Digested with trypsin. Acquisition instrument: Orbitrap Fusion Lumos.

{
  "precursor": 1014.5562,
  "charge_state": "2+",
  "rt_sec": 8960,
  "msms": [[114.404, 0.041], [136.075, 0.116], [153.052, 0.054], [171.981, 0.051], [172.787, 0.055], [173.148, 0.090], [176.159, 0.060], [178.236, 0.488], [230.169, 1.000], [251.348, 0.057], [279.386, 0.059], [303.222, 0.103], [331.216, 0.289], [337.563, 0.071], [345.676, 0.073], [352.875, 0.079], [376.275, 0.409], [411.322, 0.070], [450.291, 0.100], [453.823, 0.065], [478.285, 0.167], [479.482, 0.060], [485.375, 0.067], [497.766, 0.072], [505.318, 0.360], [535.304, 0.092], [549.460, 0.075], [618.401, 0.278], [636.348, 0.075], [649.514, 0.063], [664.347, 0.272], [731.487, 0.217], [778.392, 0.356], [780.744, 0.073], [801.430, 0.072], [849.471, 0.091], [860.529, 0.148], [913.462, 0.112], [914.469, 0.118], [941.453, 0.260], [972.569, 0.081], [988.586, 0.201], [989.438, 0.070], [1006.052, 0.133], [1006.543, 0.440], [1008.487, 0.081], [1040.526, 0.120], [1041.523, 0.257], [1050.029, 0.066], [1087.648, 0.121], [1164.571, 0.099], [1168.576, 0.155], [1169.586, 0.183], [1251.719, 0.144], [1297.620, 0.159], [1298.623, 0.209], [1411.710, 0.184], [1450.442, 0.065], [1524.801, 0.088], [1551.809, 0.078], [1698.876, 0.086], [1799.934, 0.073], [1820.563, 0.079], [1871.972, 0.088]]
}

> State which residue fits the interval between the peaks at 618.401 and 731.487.
The observed gap, 113.086, agrees with the residue mass of leucine or isoleucine (L/I), 113.084.

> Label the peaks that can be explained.
376.275 y1+ | 505.318 y2+ | 618.401 y3+ | 731.487 y4+ | 860.529 y5+ | 988.586 y6+ | 1087.648 y7+ | 331.216 b1+ | 478.285 b2+ | 535.304 b3+ | 664.347 b4+ | 778.392 b5+ | 941.453 b6+ | 1040.526 b7+ | 1168.576 b8+ | 1297.620 b9+ | 303.222 a1+ | 450.291 a2+ | 913.462 a6+ | 1006.052 prec-NH3++ | 136.075 imm Y | 230.169 intact tag | 914.469 a6+ isotope | 1169.586 b8+ isotope | 1298.623 b9+ isotope

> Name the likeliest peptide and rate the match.
[TMT6plex]-TFGENYVQELLEK[TMT6plex] (0.99)

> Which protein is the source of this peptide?
Pyridoxal phosphate homeostasis protein (PLPBP, A0ABI7ZY91), residues 129 to 141.

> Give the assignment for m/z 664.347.
The m/z 664.347 peak is b4+, meaning the first 4 residues (TFGE), charge 1+.